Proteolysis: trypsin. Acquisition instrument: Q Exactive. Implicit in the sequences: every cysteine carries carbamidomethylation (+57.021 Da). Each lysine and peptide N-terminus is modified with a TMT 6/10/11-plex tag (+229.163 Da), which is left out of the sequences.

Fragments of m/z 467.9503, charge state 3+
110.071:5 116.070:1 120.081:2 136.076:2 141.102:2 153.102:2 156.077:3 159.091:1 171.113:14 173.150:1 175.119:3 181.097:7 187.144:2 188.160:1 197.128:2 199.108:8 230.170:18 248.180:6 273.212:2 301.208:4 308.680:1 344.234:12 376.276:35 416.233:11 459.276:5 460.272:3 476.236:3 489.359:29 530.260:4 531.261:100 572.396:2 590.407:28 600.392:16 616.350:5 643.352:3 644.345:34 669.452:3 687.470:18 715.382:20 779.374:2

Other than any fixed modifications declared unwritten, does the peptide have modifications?
Yes (deamidation on N2).

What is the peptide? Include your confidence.
AN(+0.98)DIAPTLK (prob. 99%)

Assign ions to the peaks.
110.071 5 ?
116.070 1 ?
120.081 2 ?
136.076 2 ?
141.102 2 ?
153.102 2 ?
156.077 3 ?
159.091 1 ?
171.113 14 int(PT-CO)
173.150 1 ?
175.119 3 ?
181.097 7 int(PT-H2O)
187.144 2 ?
188.160 1 ?
197.128 2 ?
199.108 8 int(PT)
230.170 18 cleaved tag
248.180 6 ?
273.212 2 a1
301.208 4 b1
308.680 1 ?
344.234 12 y4++
376.276 35 y1
416.233 11 b2
459.276 5 ?
460.272 3 ?
476.236 3 ?
489.359 29 y2
530.260 4 ?
531.261 100 b3
572.396 2 y3-H2O
590.407 28 y3
600.392 16 ?
616.350 5 a4
643.352 3 ?
644.345 34 b4
669.452 3 y4-H2O
687.470 18 ?
715.382 20 b5
779.374 2 ?

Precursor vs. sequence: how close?
With a calculated m/z of 467.9500, the error comes to +0.7 ppm.

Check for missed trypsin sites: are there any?
No.

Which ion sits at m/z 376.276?
Ion y1 is the peak at m/z 376.276: the last residue (K), charge 1+.